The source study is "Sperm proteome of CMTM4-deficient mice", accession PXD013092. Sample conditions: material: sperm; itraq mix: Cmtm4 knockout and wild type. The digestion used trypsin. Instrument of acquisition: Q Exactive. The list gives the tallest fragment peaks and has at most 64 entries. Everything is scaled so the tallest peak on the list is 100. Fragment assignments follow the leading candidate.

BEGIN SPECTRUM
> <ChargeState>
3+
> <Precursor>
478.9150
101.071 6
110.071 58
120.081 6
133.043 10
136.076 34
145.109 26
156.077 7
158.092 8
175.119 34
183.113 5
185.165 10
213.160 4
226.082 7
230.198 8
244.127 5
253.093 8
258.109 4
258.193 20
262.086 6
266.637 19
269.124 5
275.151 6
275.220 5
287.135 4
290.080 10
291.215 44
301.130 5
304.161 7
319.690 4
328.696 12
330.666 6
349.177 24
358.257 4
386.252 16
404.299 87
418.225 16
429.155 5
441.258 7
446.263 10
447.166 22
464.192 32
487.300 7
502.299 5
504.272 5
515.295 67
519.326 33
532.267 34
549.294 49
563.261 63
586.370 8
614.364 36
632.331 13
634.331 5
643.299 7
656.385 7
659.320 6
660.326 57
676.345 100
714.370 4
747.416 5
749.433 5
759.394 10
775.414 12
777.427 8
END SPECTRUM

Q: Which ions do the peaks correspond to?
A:
- 101.071: imm. Q
- 133.043: imm. C(cam)
- 145.109: intact tag
- 158.092: y1-NH3
- 175.119: y1
- 230.198: a1
- 258.193: b1
- 287.135: y2-NH3
- 304.161: y2
- 418.225: b2
- 447.166: y3-NH3
- 464.192: y3
- 504.272: a3
- 532.267: b3
- 563.261: y4
- 632.331: a4
- 643.299: b4-NH3
- 659.320: y5-NH3
- 660.326: b4
- 676.345: y5
- 759.394: b5
- 775.414: y6

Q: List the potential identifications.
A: [iTRAQ4plex]-IC[Carbamidomethyl]NQVLVC[Carbamidomethyl]ER
Estimated confidence: very strong

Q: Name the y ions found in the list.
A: y1, y2, y3, y4, y5 and y6.

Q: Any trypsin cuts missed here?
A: No.

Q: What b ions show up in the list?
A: b1, b2, b3, b4 and b5.

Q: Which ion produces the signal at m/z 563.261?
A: The peak at m/z 563.261 is y4: the last 4 residues (VCER), charge 1+.